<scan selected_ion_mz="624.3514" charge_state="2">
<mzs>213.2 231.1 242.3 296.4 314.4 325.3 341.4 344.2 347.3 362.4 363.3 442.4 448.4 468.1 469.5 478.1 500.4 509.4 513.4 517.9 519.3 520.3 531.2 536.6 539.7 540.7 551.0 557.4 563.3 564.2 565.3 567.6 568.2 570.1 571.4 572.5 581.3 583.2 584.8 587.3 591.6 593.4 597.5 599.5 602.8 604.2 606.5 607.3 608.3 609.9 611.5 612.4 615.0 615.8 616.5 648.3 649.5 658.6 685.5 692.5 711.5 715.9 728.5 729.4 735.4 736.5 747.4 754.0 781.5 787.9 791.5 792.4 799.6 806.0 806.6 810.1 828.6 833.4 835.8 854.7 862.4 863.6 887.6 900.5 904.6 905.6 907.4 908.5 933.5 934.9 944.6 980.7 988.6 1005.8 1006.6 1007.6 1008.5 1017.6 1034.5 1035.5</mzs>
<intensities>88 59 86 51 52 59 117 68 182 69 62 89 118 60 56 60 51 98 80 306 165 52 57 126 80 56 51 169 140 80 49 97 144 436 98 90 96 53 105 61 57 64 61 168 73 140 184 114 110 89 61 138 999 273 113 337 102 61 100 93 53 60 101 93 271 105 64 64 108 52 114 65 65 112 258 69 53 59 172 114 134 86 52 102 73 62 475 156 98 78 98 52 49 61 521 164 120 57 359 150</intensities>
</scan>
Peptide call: LKVTAGDLSSTR (confident)
Precursor mass error: +0.1 ppm; Cleavages seen: 6 of 11; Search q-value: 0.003; Order taken from the database: L1-K2, L8-R12
Fragment matches:
y5: 563.3
y7 +GD: 735.4
y8 +A: 806.6
y9 +T: 907.4
y10 +V: 1006.6
b2 +LK: 242.3
b3 +V: 341.4
b4 +T: 442.4
b5 +A: 513.4
b6 +G: 570.1
b7 +D: 685.5
y10-18: 988.6
b8-17: 781.5
p-18^2: 615.0
y7 iso1: 736.5
y9 iso1: 908.5
y10 iso1: 1007.6

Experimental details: The study's record names Bathymodiolus thermophilus and Bathymodiolus azoricus. Experimental condition: material: gill tissue. The digest was prepared with trypsin. Fragment tolerance: 0.5 m/z.